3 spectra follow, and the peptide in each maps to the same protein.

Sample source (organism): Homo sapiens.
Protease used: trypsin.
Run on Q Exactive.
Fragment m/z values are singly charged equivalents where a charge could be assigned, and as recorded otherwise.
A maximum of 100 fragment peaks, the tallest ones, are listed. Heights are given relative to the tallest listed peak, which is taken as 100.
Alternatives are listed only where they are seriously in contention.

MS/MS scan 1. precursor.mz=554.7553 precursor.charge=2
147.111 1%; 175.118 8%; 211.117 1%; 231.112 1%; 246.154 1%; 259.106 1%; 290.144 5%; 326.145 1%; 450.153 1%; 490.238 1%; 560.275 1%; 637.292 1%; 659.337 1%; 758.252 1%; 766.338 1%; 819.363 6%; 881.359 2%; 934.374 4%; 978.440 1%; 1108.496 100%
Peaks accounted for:
175.118 → y1
211.117 → b2-NH3
290.144 → y2
326.145 → b3-NH3
637.292 → y5
766.338 → y6
819.363 → b7
881.359 → y7
1108.496 → p
Peptide matches:
1) ARDEFAEDR | 99%

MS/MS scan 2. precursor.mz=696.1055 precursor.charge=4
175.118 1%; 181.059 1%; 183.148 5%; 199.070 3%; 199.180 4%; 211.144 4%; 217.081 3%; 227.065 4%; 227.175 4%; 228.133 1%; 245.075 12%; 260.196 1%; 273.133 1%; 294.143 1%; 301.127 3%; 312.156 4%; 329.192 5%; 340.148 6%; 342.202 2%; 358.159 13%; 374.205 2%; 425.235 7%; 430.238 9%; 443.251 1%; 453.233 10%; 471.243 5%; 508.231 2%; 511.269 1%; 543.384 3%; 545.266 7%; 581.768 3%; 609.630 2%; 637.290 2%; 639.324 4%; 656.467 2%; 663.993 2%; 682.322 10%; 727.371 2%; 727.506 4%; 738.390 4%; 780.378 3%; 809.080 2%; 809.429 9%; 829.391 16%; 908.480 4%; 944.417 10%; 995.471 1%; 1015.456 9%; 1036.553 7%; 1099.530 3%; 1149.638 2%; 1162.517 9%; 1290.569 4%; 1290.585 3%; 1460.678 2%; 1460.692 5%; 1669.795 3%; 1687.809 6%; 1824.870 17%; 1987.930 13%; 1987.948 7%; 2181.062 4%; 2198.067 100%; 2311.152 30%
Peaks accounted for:
175.118 → y1
183.148 → int LP-CO
199.180 → int LL-CO
211.144 → int LP
217.081 → a2
227.065 → b2-H2O
227.175 → int LL
228.133 → int QV
245.075 → b2
273.133 → y5^2
301.127 → int YH
329.192 → y3
340.148 → b3-H2O
342.202 → int DLL
358.159 → b3
374.205 → int PIY
430.238 → y4
443.251 → a4
453.233 → b4-H2O
471.243 → b4
508.231 → y9^2
545.266 → y5
581.768 → y10^2
639.324 → int PIYHQ
682.322 → y6
738.390 → int PIYHQV
780.378 → y14^2
829.391 → y7
944.417 → y8
1015.456 → y9
1099.530 → y19^2
1162.517 → y10
1290.585 → y11
1460.692 → y13
1669.795 → y15-H2O
1687.809 → y15
1824.870 → y16
1987.948 → y17
2198.067 → y19
2311.152 → y20
Peptide matches:
1) EDLLLPIYHQVAVQFADFHDTPGR | 99%

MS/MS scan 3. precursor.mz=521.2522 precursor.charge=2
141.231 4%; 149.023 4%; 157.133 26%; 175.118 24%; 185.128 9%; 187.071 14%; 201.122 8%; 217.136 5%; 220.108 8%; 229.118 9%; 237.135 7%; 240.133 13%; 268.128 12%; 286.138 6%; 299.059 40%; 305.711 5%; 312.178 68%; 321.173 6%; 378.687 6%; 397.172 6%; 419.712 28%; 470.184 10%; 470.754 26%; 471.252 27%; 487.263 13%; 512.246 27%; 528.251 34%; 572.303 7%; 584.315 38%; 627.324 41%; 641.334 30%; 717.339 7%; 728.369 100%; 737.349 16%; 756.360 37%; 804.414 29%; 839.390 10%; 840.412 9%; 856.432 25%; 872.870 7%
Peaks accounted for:
175.118 → y1
187.071 → b2
268.128 → b3-H2O
286.138 → b3
312.178 → y2
378.687 → y6^2
397.172 → b4-H2O
419.712 → y7-NH3^2
512.246 → p-H2O^2
528.251 → y4
627.324 → y5
756.360 → y6
Peptide matches:
1) EGVEVTDHR | 99%

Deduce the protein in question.
Acetyl-CoA carboxylase 2 (ACACB, O00763).